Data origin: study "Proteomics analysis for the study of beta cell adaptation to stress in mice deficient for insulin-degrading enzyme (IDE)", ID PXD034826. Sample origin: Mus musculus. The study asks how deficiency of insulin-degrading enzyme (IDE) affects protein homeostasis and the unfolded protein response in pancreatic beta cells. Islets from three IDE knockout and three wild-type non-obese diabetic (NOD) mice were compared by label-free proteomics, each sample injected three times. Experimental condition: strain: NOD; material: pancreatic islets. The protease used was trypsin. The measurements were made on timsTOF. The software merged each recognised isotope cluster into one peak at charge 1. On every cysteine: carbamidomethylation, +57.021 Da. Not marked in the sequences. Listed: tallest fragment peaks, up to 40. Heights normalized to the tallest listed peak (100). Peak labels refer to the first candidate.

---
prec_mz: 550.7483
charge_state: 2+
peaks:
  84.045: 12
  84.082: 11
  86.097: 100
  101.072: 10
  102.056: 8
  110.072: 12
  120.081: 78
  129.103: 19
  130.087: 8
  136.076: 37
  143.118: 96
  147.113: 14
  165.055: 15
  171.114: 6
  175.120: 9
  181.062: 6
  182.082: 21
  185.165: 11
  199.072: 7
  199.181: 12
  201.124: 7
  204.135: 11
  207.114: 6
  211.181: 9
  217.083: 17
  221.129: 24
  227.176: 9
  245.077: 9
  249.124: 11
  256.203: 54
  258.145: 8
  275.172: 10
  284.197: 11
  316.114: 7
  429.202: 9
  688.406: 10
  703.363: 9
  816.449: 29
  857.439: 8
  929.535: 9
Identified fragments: 86.097 L/I immonium, 120.081 F immonium, 136.076 Y immonium, 182.082 y1, 84.045 Q-NH3 immonium, 185.165 a2, 101.072 Q immonium
Shortlist:
* IVNDDQSFY, 0.45
Observed mass: 1099.482 Da